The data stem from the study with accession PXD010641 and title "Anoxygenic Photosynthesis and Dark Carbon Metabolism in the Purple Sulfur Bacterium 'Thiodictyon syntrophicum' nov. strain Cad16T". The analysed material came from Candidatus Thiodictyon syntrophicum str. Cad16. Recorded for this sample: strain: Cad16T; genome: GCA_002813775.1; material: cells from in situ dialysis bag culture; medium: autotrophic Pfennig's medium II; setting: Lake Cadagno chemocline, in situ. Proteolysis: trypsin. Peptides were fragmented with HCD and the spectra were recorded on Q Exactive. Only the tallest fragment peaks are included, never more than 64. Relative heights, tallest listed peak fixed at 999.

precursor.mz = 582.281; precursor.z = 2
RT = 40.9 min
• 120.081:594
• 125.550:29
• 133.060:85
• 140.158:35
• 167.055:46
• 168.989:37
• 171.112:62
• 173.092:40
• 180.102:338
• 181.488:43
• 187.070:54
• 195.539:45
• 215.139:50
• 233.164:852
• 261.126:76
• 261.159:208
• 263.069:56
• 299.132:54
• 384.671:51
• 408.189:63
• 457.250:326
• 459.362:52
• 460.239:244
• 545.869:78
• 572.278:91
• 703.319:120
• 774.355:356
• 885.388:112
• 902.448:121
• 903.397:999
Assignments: {"y4": 457.250, "y5": 572.278, "y6": 703.319, "y7": 774.355, "y8": 903.397, "b2": 261.159, "y8-H2O": 885.388, "a2": 233.164, "F immonium": 120.081}
Match: FIEAMDQGPR (confidence 99%)
Formula: C50H78N14O16S
Matched intensity: 69%
Bonds covered: 5 of 9
Protein's organism: Candidatus Thiodictyon
Observed mass: 1162.547 Da
Residues whose order the peaks leave open: F1-I2, Q7-R10